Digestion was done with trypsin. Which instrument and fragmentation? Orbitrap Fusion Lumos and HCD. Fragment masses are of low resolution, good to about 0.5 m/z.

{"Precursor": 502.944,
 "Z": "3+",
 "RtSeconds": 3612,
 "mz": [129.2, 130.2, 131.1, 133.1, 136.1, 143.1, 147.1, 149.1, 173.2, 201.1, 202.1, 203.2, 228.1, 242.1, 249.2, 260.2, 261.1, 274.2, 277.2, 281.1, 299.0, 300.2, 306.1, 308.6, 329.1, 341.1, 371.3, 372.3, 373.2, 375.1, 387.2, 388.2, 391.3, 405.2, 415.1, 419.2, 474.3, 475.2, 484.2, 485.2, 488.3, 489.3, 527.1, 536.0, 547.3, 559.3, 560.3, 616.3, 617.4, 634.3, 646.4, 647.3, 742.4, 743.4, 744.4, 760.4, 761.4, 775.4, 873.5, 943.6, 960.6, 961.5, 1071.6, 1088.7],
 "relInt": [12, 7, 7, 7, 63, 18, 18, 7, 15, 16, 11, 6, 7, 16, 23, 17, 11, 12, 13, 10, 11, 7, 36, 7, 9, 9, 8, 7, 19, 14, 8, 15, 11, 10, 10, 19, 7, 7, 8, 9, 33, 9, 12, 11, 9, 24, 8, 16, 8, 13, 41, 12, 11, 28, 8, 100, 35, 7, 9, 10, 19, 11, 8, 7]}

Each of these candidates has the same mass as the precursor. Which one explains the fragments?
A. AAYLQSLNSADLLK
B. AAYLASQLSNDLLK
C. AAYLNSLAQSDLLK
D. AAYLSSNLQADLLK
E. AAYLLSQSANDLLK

Selected: A, AAYLQSLNSADLLK. Matches (b and y ions) = 16 for A, 9 for B, 10 for C, 10 for D and 10 for E.

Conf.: 99%
Fragment assignments: 129.2 = y1-H2O, 136.1 = immonium Y, 143.1 = b2, 147.1 = y1, 242.1 = y2-H2O, 260.2 = y2, 306.1 = b3, 373.2 = y3, 391.3 = a4, 419.2 = b4, 475.2 = b9^2, 488.3 = y4, 489.3 = y4 13C, 536.0 = y10-H2O^2, 547.3 = b5, 559.3 = y5, 560.3 = y5 13C, 616.3 = b6-H2O, 617.4 = b6-H2O 13C, 634.3 = b6, 646.4 = y6, 647.3 = y6 13C, 742.4 = y7-H2O, 743.4 = y7-NH3, 744.4 = y7-NH3 13C, 760.4 = y7, 761.4 = y7 13C, 873.5 = y8, 960.6 = y9, 961.5 = y9 13C, 1071.6 = y10-NH3, 1088.7 = y10